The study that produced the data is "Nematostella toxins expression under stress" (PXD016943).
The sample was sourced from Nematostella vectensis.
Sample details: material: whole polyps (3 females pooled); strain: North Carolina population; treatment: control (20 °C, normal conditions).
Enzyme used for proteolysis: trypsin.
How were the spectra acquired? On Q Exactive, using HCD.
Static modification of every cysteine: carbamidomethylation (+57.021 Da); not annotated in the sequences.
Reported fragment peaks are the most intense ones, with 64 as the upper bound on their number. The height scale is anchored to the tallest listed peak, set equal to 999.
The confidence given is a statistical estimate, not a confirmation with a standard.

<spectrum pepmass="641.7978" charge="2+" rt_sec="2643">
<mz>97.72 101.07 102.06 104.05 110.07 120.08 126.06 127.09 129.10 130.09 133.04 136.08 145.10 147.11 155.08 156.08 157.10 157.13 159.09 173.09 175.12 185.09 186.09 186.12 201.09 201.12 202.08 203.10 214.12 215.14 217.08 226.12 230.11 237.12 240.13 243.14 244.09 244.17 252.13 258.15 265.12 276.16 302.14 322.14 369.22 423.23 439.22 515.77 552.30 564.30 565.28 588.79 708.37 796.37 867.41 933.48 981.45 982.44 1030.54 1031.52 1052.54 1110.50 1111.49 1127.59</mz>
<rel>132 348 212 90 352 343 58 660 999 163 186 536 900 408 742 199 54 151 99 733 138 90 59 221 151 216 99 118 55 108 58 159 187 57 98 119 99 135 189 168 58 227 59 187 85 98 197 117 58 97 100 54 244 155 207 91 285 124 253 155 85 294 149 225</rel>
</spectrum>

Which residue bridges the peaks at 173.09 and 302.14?
The gap is 129.05, which matches glutamate (E), residue mass 129.04.

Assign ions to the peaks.
147.11 = y1, 276.16 = y2, 439.22 = y3, 552.30 = y4, 796.37 = y6, 867.41 = y7, 981.45 = y8, 1110.50 = y9, 173.09 = b2, 302.14 = b3, 129.10 = y1-H2O, 130.09 = y1-NH3, 258.15 = y2-H2O, 155.08 = b2-H2O, 145.10 = a2, 102.06 = imm. E, 136.08 = imm. Y

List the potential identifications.
TAENADELYEK, very high

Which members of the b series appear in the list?
b2 and b3.

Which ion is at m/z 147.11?
m/z 147.11 is due to y1, that is, the last residue (K), charge 1+.

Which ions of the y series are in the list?
y1, y2, y3, y4, y6, y7, y8 and y9.

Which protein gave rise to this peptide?
RanBD1 domain-containing protein (NEMVEDRAFT_v1g237429, A7SQ74), residues 421 to 431.